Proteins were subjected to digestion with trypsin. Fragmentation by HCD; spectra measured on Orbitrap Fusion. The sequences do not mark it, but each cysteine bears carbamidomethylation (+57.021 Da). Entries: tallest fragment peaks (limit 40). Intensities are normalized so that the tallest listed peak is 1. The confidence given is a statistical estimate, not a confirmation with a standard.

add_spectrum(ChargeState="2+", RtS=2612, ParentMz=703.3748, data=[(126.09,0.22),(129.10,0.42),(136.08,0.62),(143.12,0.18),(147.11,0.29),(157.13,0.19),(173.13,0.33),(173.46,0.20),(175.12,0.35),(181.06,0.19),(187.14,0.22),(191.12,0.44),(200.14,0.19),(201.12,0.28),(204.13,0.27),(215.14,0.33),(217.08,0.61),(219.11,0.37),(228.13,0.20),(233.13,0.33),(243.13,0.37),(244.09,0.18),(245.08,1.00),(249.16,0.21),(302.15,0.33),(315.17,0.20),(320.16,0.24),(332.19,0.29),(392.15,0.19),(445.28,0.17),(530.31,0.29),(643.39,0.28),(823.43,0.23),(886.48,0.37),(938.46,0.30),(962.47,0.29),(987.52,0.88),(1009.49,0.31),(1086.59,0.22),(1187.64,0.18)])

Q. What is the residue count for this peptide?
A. It contains 13 residues.

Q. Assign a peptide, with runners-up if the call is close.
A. FATVTNELGQGLR (confidence 99%)

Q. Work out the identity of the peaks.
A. 175.12 is y1; 191.12 is a2; 219.11 is b2; 302.15 is b3-H2O; 315.17 is internal VTN; 320.16 is b3; 530.31 is y5; 643.39 is y6; 886.48 is y8; 987.52 is y9; 1086.59 is y10; 1187.64 is y11

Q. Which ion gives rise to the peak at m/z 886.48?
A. The identity of the m/z 886.48 peak is y8: the last 8 residues (NELGQGLR), charge 1+.

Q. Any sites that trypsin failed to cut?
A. None.